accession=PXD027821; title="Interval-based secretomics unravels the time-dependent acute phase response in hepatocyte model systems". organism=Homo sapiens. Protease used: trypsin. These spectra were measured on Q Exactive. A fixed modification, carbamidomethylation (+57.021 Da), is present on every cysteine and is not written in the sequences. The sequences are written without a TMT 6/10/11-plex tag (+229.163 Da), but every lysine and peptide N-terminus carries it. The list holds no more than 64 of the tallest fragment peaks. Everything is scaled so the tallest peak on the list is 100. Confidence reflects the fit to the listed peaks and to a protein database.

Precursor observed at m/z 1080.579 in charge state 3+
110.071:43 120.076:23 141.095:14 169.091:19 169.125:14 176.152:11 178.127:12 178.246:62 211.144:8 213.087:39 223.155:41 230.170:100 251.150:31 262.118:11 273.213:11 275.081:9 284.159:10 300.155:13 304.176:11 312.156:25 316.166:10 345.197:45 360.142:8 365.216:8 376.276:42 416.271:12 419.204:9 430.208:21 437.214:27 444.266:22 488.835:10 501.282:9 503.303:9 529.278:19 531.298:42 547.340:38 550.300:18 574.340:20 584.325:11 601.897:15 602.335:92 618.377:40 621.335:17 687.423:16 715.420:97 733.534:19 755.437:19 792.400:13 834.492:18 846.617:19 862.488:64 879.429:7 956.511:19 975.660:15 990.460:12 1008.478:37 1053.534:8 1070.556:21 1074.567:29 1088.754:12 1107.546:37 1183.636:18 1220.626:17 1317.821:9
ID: DVSALFPDVVNCM(ox)QTDNLELKK
Est. probability: 99%
Modified residues: oxidation on M13
Chemical formula: C133[13C]12H238N31[15N]3O44S2
Monoisotopic mass: 3238.7186 Da
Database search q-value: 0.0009
Source protein: AP-1 complex subunit beta-1 (AP1B1, Q10567)
Protein positions: 46-67
Precursor neutral mass: 3238.715 Da
Order not fixed by the main ion series: P7-D8, V9-T15
Fragment matches: 230.170 tag ion, 312.156 internal-PDV, 345.197 b1, 376.276 y1, 416.271 a2, 444.266 b2, 503.303 a3, 531.298 b3, 574.340 a4, 584.325 b4-H2O, 601.897 y6++, 602.335 b4, 687.423 a5, 715.420 b5, 733.534 y2, 834.492 a6, 846.617 y3, 862.488 b6, 975.660 y4, 1074.567 b8, 1088.754 y5, 1317.821 y7